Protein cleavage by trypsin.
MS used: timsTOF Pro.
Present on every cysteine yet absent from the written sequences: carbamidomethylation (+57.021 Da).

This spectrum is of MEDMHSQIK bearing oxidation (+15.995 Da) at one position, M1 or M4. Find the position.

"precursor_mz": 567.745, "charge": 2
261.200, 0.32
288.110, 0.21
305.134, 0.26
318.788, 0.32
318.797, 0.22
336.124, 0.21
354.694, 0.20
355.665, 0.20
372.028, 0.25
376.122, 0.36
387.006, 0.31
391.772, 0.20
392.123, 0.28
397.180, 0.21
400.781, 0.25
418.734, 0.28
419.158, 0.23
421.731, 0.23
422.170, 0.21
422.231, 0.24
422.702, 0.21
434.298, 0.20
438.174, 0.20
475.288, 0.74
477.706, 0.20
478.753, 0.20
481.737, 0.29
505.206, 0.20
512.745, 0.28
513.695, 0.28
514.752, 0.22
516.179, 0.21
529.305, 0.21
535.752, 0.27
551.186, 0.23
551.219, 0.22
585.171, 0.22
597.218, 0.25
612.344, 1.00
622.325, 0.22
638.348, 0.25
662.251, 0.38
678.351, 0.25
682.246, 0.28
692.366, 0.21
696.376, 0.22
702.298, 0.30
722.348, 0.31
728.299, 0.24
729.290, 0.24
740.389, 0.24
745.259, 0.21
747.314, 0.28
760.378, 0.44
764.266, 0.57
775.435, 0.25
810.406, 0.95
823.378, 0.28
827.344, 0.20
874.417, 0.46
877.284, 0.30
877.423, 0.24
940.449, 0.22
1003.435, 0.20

Placement on M4 fits b3 at 376.122, y7 at 874.417 and y8 at 1003.435; placement on M1 does not. It is on M4, making the peptide MEDM[Oxidation]HSQIK.

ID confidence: very likely
Explained peaks:
- y4, 475.288
- y5, 612.344
- y7, 874.417
- y8, 1003.435
- b3, 376.122
- y7-CH4SO, 810.406
- parent-CH4SO++, 535.752